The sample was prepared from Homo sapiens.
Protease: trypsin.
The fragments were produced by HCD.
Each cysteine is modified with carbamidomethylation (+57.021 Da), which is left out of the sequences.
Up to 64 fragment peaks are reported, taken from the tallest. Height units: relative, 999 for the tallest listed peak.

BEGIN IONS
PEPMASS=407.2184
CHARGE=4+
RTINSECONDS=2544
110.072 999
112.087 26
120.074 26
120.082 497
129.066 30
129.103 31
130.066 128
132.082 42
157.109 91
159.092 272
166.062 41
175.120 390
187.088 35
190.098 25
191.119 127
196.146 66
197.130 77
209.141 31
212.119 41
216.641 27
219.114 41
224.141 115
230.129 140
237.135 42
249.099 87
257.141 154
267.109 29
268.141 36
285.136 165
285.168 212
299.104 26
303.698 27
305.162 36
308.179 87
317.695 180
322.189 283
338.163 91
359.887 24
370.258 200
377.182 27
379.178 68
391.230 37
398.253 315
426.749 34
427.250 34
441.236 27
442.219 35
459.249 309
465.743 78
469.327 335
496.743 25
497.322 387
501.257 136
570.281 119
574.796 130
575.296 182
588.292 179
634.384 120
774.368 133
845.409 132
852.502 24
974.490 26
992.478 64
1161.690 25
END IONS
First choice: RQLVHFAWEHFR (99%)
Molecular formula: C77H108N24O16
Calculated mass: 1624.8375 Da
Precursor error: +4.3 ppm
Intensity explained: 81%
Cleavages seen: 10 of 11
Protein's organism: Homo sapiens
Observed mass: 1624.844 Da
Stretches of unproven order: R1-Q2
Annotation: immonium H (110.072), immonium F (120.082), y(1) (175.120), b(4) (497.322), a(4) (469.327), b(3) (398.253), y(3) (459.249), y(2) (322.189), immonium W (159.092), b(2) (285.168), a(3) (370.258), b(5)²⁺ (317.695), y(4) (588.292), internal-HF (285.136), internal-HF-CO (257.141), y(3)²⁺ (230.129), y(5) (774.368), y(6) (845.409), b(3)-NH3²⁺ (191.119), b(5) (634.384), y(4)-H2O (570.281), y(1)-H2O (157.109), internal-EH-H2O (249.099), y(5)-NH3²⁺ (379.178), y(7) (992.478), internal-VH (237.135), internal-FA (219.114), b(6)²⁺ (391.230), b(2)-NH3 (268.141), y(2)-NH3 (305.162), y(3)-NH3 (442.219), b(7)²⁺ 13C (427.250), b(7)²⁺ (426.749), internal-VH-CO (209.141), internal-EH (267.109), y(3)-H2O (441.236), y(8)³⁺ (377.182), immonium R-NH3 (112.087), y(7)²⁺ (496.743)